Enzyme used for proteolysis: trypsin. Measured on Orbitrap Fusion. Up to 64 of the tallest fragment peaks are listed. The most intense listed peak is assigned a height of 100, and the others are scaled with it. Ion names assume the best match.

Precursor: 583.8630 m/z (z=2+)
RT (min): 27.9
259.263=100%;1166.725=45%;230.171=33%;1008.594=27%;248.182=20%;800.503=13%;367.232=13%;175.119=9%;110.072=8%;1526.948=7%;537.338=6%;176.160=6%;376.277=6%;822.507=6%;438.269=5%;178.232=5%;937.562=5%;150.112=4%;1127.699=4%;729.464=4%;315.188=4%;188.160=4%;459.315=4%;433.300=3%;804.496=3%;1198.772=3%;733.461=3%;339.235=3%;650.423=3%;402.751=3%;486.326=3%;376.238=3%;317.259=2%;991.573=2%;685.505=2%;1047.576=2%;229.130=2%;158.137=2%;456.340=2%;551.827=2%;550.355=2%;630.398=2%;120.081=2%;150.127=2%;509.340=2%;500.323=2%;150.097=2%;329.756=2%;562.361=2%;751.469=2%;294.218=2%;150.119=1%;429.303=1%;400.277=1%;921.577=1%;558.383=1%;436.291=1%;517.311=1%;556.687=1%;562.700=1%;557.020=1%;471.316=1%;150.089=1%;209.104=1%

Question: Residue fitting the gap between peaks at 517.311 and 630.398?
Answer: Observed 113.087, residue mass 113.084, matched to leucine or isoleucine (L/I).

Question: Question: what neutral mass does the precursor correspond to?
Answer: The neutral mass is 1165.711 Da, from (m/z − 1.00728) × 2.

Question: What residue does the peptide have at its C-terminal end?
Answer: Arginine, R.

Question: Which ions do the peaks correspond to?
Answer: {"175.119": "y1", "517.311": "y5", "630.398": "y6", "729.464": "y7", "800.503": "y8", "367.232": "b1", "438.269": "b2", "537.338": "b3", "650.423": "b4", "751.469": "b5", "376.238": "b5^2", "822.507": "b6", "921.577": "b7", "229.130": "y2-NH3", "733.461": "b5-H2O", "804.496": "b6-H2O", "402.751": "b6-H2O^2", "339.235": "a1", "509.340": "a3", "1166.725": "prec", "110.072": "immonium H", "230.171": "cleaved tag"}

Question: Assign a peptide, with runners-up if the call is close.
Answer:
* (tmt)-HAVITAVAR (high)

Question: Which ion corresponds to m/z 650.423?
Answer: m/z 650.423 corresponds to b4, i.e. the first 4 residues (HAVI), charge 1+.